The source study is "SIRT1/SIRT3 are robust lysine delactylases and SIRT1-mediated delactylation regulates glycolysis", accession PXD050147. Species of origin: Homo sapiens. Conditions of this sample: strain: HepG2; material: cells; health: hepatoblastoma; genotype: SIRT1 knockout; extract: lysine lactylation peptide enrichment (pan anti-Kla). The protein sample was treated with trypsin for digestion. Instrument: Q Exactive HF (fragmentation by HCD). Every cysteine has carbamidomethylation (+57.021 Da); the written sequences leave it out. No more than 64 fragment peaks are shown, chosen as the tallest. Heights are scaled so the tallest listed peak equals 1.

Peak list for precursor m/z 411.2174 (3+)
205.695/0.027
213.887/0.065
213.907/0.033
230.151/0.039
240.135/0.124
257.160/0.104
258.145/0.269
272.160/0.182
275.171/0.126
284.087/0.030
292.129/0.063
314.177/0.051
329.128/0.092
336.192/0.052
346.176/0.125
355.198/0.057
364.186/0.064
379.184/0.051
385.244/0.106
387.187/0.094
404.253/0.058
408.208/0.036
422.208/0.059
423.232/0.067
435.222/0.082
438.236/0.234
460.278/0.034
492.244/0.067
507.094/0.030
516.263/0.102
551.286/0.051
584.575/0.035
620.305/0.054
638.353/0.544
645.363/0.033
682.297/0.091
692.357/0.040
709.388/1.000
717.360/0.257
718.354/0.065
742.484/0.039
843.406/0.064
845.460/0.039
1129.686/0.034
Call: K(lac)GEKPCALEK
Confidence: 0.75
Fragment ions: 460.278 (y4); 620.305 (y5); 717.360 (y6); 845.460 (y7); 423.232 (y7++); 516.263 (y9++); 258.145 (b2); 387.187 (b3); 843.406 (b7); 422.208 (b7++); 240.135 (b2-H2O); 230.151 (a2); 329.128 (int. PCA); 355.198 (int. EKP)